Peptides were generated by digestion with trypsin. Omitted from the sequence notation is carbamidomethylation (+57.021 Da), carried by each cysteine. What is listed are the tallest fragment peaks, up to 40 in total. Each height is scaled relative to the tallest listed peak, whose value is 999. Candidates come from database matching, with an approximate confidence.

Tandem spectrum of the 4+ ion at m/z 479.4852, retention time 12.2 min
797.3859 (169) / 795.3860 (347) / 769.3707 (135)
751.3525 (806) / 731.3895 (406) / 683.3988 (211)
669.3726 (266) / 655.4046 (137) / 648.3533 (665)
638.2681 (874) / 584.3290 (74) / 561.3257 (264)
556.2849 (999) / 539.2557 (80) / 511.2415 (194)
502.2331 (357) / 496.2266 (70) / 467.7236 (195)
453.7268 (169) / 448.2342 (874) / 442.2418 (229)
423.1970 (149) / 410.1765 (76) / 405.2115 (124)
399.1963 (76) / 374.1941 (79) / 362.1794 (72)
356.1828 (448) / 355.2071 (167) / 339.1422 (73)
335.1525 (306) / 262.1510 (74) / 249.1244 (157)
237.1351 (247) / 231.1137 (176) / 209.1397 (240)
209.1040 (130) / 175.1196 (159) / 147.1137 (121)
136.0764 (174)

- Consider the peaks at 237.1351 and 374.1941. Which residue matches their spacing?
  The residue mass of histidine (H) is 137.0589, which matches the gap of 137.0590.

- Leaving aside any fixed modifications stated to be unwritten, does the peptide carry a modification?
  Yes. On the peptide: oxidation on M11.

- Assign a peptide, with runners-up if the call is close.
  HVHHTNAHSVM[+15.9949]SLLCR
Reliability: near certain, 99%

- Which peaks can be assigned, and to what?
  175.12	y1
335.15	y2
448.23	y3
561.33	y4
648.35	y5
795.39	y6
237.14	b2
374.19	b3
797.39	b7
399.20	b7(2+)
467.72	b8(2+)
511.24	b9(2+)
423.20	b11(3+)
731.39	y6-64
356.18	b3-18
502.23	b9-18(2+)
209.14	a2
209.10	int AH
410.18	int NAHS

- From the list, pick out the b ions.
  b2, b3, b7, b8, b9 and b11.

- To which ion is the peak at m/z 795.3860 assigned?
  m/z 795.3860 is identified as y6, representing the last 6 residues (MSLLCR), charge 1+.